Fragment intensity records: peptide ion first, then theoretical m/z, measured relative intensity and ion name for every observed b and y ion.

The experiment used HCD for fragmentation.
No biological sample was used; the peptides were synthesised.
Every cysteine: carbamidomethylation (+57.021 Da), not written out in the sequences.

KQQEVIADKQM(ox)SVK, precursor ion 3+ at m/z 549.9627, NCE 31
147.1128	461	y1
246.1812	77	y2
257.1608	77	b2
307.1689	154	b5^2+
333.2133	77	y3
368.7047	384	y6^2+
426.2182	154	y7^2+
461.7368	307	y8^2+
480.2487	154	y4
514.2620	384	b4
518.2788	231	y9^2+
567.8130	154	y10^2+
608.3073	384	y5
613.3304	999	b5
632.3343	154	y11^2+
696.3636	461	y12^2+
701.8534	77	b12^2+
726.4145	461	b6
736.4022	154	y6
751.3876	384	b13^2+
760.3929	538	y13^2+
797.4516	154	b7
851.4291	384	y7
912.4785	231	b8
922.4662	461	y8
1035.5503	154	y9

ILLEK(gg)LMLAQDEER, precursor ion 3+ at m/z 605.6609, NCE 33
175.1190	110	y1
227.1754	480	b2
304.1616	130	y2
338.6485	20	y5^2+
340.2595	40	b3
356.2236	120	b5^2+
374.1670	20	y6^2+
433.2041	160	y3
469.3021	40	b4
548.2311	340	y4
673.8403	140	y10^2+
676.2897	549	y5
711.4399	110	b5
738.3616	70	y11^2+
747.3268	999	y6
794.9036	140	y12^2+
824.5240	100	b6
851.4456	40	y13^2+
860.4108	709	y7
955.5645	120	b7
991.4513	679	y8
1104.5354	430	y9
1346.6732	60	y10
1475.7158	20	y11

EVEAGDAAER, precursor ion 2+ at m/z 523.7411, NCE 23
175.1190	80	y1
229.1183	170	b2
304.1616	80	y2
345.1643	20	y7^2+
358.1609	130	b3
375.1987	150	y3
409.6856	140	y8^2+
429.1980	60	b4
446.2358	240	y4
459.2198	30	y9^2+
561.2627	190	y5
618.2842	999	y6
689.3213	659	y7
818.3639	579	y8

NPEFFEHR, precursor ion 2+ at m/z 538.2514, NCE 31
175.1190	210	y1
212.1030	180	b2
294.6481	20	y4^2+
312.1779	350	y2
341.1456	130	b3
368.1823	50	y5^2+
432.7036	40	y6^2+
441.2205	220	y3
481.2299	509	y7^2+
488.2140	20	b4
588.2889	440	y4
735.3573	999	y5
864.3999	380	y6
961.4526	50	y7

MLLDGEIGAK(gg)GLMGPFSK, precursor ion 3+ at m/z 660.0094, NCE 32
147.1128	180	y1
234.1448	220	y2
245.1318	809	b2
358.2159	80	b3
381.2133	40	y3
473.2428	40	b4
478.2660	220	y4
535.2875	709	y5
539.7893	130	y9^2+
575.3079	90	y10^2+
603.8186	190	y11^2+
660.3607	539	y12^2+
666.3279	509	y6
753.3927	150	y14^2+
779.4120	170	y7
810.9061	270	y15^2+
829.4124	30	b8
836.4335	999	y8
867.4482	340	y16^2+
900.4495	50	b9
923.9902	90	y17^2+
1078.5714	340	y9
1149.6085	200	y10
1199.6089	30	b11
1206.6300	889	y11
1319.7140	200	y12
1448.7566	30	y13
1505.7781	30	y14

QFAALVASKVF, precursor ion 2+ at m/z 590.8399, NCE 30
166.0863	671	y1
265.1547	312	y2
276.1343	578	b2
347.1714	468	b3
393.2496	312	y3
418.2085	234	b4
480.2816	343	y4
531.2925	109	b5
551.3188	999	y5
650.3872	905	y6
763.4713	406	y7
834.5084	219	y8
905.5455	484	y9

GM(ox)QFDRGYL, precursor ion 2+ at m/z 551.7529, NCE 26
132.1019	220	y1
205.0641	400	b2
295.1652	60	y2
333.1227	170	b3
352.1867	10	y3
404.6740	30	b7^2+
449.7245	100	y7^2+
480.1911	50	b4
486.2056	160	b8^2+
508.2878	80	y4
523.2422	120	y8^2+
595.2181	10	b5
623.3148	280	y5
751.3192	80	b6
770.3832	500	y6
808.3406	140	b7
898.4418	999	y7
971.4040	250	b8

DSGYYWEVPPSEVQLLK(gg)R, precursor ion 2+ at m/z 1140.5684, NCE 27
175.1190	10	y1
423.1510	50	b4
586.2144	60	b5
640.8697	110	y10^2+
771.4835	10	y5
772.2937	60	b6
847.9648	10	y13^2+
870.5519	10	y6
901.3363	120	b7
1000.4047	130	b8
1097.4574	10	b9
1183.6793	50	y9
1280.7321	999	y10
1379.8005	80	y11
1508.8431	50	y12
1694.9225	20	y13

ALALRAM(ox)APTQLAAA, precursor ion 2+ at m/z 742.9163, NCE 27
161.0921	70	y2
185.1284	100	b2
232.1292	40	y3
256.1656	80	b3
345.2133	30	y4
407.7338	20	b8^2+
456.2602	40	b9^2+
506.7841	60	b10^2+
525.3508	60	b5
570.8134	829	b11^2+
574.3195	10	y6
596.3879	20	b6
627.3553	999	b12^2+
662.8739	370	b13^2+
671.3723	50	y7
698.3925	80	b14^2+
742.4094	50	y8
743.4233	170	b7
814.4604	260	b8
1012.5608	60	b10
1140.6194	200	b11
1253.7035	60	b12
1324.7406	20	b13

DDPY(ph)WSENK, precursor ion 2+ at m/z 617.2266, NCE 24
147.1128	10	y1
231.0612	50	b2
261.1557	30	y2
477.2303	40	y4
502.1997	999	y7^2+
559.7131	30	y8^2+
571.1436	20	b4
663.3097	40	y5
906.3394	40	y6
1003.3921	110	y7

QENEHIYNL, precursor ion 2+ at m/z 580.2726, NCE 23
132.1019	389	y1
246.1448	999	y2
258.1085	210	b2
376.1721	53	b6^2+
409.2082	347	y3
457.7038	179	b7^2+
514.7252	789	b8^2+
522.2922	53	y4
638.2529	168	b5
659.3511	84	y5
751.3369	505	b6
788.3937	53	y6
902.4366	368	y7
914.4003	768	b7
1028.4432	179	b8
1031.4792	105	y8

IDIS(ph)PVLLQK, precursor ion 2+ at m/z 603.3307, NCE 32
147.1128	320	y1
229.1183	579	b2
275.1714	210	y2
342.2024	30	b3
349.2340	50	y6^2+
388.2554	390	y3
489.2752	80	y8^2+
501.3395	380	y4
600.4079	120	y5
697.4607	999	y6
705.3219	30	b6
864.4590	340	y7
977.5431	120	y8
1092.5701	230	y9

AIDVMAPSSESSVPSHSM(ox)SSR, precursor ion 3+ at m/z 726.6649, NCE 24
175.1190	20	y1
185.1284	120	b2
262.1510	10	y2
300.1554	210	b3
399.2238	120	b4
452.7007	20	y8^2+
502.2349	20	y9^2+
530.2643	50	b5
583.2504	20	y5
601.3014	70	b6
697.3043	20	y13^2+
789.3467	999	y15^2+
824.8652	519	y16^2+
890.3854	509	y17^2+
904.3942	190	y8
939.9197	100	y18^2+
997.4331	330	y19^2+
1003.4626	10	y9
1090.4946	20	y10
1177.5266	20	y11